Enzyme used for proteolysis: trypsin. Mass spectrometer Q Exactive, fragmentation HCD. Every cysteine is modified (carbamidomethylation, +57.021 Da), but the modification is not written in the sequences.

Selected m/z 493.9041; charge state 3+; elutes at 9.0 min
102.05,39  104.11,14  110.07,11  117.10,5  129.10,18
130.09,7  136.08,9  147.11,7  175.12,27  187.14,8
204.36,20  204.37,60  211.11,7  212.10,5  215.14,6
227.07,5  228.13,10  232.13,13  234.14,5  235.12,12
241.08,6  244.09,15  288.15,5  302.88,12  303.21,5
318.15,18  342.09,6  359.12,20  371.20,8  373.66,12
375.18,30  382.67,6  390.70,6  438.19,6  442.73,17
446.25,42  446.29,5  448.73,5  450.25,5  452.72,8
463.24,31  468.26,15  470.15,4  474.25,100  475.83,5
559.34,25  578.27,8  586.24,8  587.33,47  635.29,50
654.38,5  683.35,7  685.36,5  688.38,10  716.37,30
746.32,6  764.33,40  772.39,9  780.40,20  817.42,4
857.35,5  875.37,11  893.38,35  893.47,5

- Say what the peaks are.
  175.12: y1+, 303.21: y2+, 463.24: y3+, 232.13: y3++, 578.27: y4+, 635.29: y5+, 318.15: y5++, 764.33: y6+, 382.67: y6++, 893.38: y7+, 288.15: b2+, 375.18: b3+, 474.25: b4+, 587.33: b5+, 716.37: b6+, 746.32: y6-H2O+, 373.66: y6-H2O++, 875.37: y7-H2O+, 438.19: y7-H2O++, 446.25: a4+, 559.34: a5+, 688.38: a6+, 102.05: imm. E

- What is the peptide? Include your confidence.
  RMSVIEEGDCKR
Probability: 99%
Other candidates: none in contention

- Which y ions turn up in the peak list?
  y1, y2, y3, y4, y5, y6 and y7.